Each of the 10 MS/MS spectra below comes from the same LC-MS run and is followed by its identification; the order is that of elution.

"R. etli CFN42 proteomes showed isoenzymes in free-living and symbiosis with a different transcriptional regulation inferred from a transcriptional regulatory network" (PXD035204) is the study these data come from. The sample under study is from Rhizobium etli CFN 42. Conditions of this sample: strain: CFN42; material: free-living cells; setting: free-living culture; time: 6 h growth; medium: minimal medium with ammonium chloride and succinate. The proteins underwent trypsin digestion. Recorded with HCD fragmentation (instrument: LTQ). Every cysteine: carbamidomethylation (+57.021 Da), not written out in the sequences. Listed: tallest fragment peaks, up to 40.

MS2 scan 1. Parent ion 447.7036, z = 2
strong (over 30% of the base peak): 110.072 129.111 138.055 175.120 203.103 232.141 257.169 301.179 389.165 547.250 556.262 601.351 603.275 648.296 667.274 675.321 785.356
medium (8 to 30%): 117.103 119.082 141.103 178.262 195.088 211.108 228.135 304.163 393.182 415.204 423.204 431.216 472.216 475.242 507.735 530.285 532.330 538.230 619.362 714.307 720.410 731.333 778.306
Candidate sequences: {"VQEDTM(ox)R": 0.99}
Interpreted peaks: y1+ 175.120 | y3+ 423.204 | y4+ 538.230 | y5+ 667.274 | b2+ 228.135 | y5-CH4SO+ 603.275 | y6-CH4SO+ 731.333 | y6-NH3+ 778.306 | y6-H2O++ 389.165 | b2-NH3+ 211.108

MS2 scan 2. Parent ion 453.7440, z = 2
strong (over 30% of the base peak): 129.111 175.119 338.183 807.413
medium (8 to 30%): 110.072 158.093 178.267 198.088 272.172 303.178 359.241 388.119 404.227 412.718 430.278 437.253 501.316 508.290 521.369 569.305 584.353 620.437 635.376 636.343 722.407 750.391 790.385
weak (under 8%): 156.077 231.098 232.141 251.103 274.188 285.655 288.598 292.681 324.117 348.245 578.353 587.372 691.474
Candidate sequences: {"VGNQAYVR": 0.99}
Interpreted peaks: y1+ 175.119 | y2+ 274.188 | y3+ 437.253 | y4+ 508.290 | y5+ 636.343 | y6+ 750.391 | y7+ 807.413 | y1-NH3+ 158.093 | y7-NH3+ 790.385

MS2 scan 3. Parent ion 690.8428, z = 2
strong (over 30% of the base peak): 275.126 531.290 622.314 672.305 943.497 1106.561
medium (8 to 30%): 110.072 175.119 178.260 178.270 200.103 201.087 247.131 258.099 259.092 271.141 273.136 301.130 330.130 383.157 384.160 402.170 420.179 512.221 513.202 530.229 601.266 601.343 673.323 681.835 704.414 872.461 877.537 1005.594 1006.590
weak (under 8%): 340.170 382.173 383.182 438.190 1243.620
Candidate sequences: {"HHYAGVDNIAAGR": 0.99}
Interpreted peaks: y1+ 175.119 | y6+ 601.343 | y9+ 872.461 | y10+ 943.497 | y11+ 1106.561 | y12+ 1243.620 | y12++ 622.314 | b2+ 275.126 | b3+ 438.190 | b3-H2O+ 420.179 | a2+ 247.131 | precursor-H2O++ 681.835 | int AAG 200.103 | int HY-CO 273.136 | int HY 301.130 | imm(H) 110.072

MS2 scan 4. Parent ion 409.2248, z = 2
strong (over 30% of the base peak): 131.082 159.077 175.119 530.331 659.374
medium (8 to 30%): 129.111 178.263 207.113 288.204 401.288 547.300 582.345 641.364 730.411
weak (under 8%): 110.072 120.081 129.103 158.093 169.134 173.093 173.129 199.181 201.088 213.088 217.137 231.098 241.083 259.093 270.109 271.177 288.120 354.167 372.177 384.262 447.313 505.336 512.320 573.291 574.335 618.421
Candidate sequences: {"SAEELIR": 0.99}
Interpreted peaks: y1+ 175.119 | y2+ 288.204 | y3+ 401.288 | y4+ 530.331 | y5+ 659.374 | y6+ 730.411 | b2+ 159.077 | b3+ 288.120 | y1-NH3+ 158.093 | y2-NH3+ 271.177 | y3-NH3+ 384.262 | y4-H2O+ 512.320 | y5-H2O+ 641.364 | b3-H2O+ 270.109 | a2+ 131.082 | int AE-CO 173.093 | int AE 201.088 | int EE-CO 231.098 | int EE-H2O 241.083 | int EE 259.093 | int EEL-H2O 354.167 | int EEL 372.177

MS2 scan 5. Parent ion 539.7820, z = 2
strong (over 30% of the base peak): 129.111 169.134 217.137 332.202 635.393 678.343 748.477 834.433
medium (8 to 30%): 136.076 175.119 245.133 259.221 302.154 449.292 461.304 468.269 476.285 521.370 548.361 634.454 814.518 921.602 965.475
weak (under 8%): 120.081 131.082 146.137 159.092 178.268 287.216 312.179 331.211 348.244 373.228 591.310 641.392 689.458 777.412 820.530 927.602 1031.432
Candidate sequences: {"LMGVSDSTLR": 0.99}
Interpreted peaks: y1+ 175.119 | y4+ 476.285 | y5+ 591.310 | y6+ 678.343 | y7+ 777.412 | y8+ 834.433 | y9+ 965.475 | b2+ 245.133 | b3+ 302.154 | a2+ 217.137

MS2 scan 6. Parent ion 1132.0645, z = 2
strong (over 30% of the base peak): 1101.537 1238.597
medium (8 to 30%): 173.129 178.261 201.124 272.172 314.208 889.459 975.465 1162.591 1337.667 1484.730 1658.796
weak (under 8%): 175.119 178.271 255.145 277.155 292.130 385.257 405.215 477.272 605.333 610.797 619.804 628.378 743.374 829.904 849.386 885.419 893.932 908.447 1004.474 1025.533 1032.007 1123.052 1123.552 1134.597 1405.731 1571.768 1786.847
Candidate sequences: {"TVIYQSSFVHPDCTTAALPR": 0.99}
Interpreted peaks: y1+ 175.119 | y2+ 272.172 | y3+ 385.257 | y6+ 628.378 | y8+ 889.459 | y10+ 1101.537 | y11+ 1238.597 | y11++ 619.804 | y12+ 1337.667 | y13+ 1484.730 | y14+ 1571.768 | y15+ 1658.796 | y15++ 829.904 | y16+ 1786.847 | y16++ 893.932 | y17++ 975.465 | y18++ 1032.007 | b2+ 201.124 | b3+ 314.208 | b4+ 477.272 | b5+ 605.333 | b9+ 1025.533 | b10+ 1162.591 | y2-NH3+ 255.145 | y11-H2O++ 610.797 | y16-NH3++ 885.419 | b8-H2O+ 908.447 | a2+ 173.129 | a10+ 1134.597 | precursor-H2O++ 1123.052 | precursor-NH3++ 1123.552 | int IY 277.155 | int YQ 292.130 | int IYQ 405.215

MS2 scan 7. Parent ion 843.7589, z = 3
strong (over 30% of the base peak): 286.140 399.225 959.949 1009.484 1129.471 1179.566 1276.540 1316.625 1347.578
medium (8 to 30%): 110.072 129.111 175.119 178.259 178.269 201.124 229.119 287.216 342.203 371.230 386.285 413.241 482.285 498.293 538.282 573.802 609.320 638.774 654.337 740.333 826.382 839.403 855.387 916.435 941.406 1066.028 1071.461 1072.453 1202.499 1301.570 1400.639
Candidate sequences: {"IDGLLVSGSASNVHPSLYGAEATDR": 0.90}
Interpreted peaks: y1+ 175.119 | y11+ 1179.566 | y12+ 1316.625 | y18++ 916.435 | y19++ 959.949 | y20++ 1009.484 | y21++ 1066.028 | b2+ 229.119 | b3+ 286.140 | b4+ 399.225 | a2+ 201.124 | a4+ 371.230 | imm(H) 110.072

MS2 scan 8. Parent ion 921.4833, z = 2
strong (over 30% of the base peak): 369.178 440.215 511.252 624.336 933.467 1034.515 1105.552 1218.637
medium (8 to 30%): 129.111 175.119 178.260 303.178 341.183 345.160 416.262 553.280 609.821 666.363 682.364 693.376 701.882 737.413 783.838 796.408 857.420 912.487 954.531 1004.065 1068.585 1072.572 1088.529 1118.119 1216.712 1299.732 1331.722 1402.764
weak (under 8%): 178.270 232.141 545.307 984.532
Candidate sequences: {"(pyro)-QSGLAALIATHNHELAGR": 0.99}
Interpreted peaks: y1+ 175.119 | y2+ 232.141 | y3+ 303.178 | y4+ 416.262 | y5+ 545.307 | y6+ 682.364 | y7+ 796.408 | y8+ 933.467 | y9+ 1034.515 | y10+ 1105.552 | y10++ 553.280 | y11+ 1218.637 | y11++ 609.821 | y12+ 1331.722 | y12++ 666.363 | y13+ 1402.764 | y13++ 701.882 | b4+ 369.178 | b5+ 440.215 | b6+ 511.252 | b7+ 624.336 | y10-NH3+ 1088.529 | y13-NH3++ 693.376 | a4+ 341.183 | precursor-H2O++ 912.487

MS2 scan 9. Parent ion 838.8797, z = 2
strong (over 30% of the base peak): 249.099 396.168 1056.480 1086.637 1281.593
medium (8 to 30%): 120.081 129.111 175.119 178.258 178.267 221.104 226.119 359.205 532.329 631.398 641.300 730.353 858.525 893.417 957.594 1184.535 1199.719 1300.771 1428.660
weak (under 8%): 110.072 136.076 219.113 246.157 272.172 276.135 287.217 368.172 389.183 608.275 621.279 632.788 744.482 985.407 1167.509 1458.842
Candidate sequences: {"(pyro)-QHFPQYYGYFSTR": 0.99}
Interpreted peaks: y1+ 175.119 | y6+ 730.353 | y7+ 893.417 | y8+ 1056.480 | y9+ 1184.535 | y10+ 1281.593 | y10++ 641.300 | y11+ 1428.660 | b2+ 249.099 | b3+ 396.168 | b5+ 621.279 | y10-NH3++ 632.788 | a2+ 221.104 | a3+ 368.172 | int PQ 226.119 | int PQY 389.183 | imm(H) 110.072 | imm(F) 120.081 | imm(Y) 136.076

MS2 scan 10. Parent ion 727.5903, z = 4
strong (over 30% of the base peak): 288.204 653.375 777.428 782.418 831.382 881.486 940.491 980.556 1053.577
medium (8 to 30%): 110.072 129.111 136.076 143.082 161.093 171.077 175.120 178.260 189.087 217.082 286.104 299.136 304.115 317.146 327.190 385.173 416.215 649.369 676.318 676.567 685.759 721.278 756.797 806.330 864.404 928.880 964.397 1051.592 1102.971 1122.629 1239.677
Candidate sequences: {"STQVADGHDMDHYAADAAAVVEHLDLR": 0.90}
Interpreted peaks: y1+ 175.120 | y2+ 288.204 | y5+ 653.375 | y5++ 327.190 | y6+ 782.418 | y7+ 881.486 | y8+ 980.556 | y9+ 1051.592 | y10+ 1122.629 | y23+++ 831.382 | y24+++ 864.404 | b2+ 189.087 | b3+ 317.146 | b4+ 416.215 | b18++ 928.880 | b19++ 964.397 | b2-H2O+ 171.077 | b3-H2O+ 299.136 | a2+ 161.093 | int AA 143.082 | imm(H) 110.072 | imm(Y) 136.076
Likely also present: TDSVLYQDFLVR, charge 2, m/z 728.38; its peaks: b2+ 217.082 | b3+ 304.115 | y5+ 649.369 | y6+ 777.428 | y7+ 940.491 | y8+ 1053.577 | y10+ 1239.677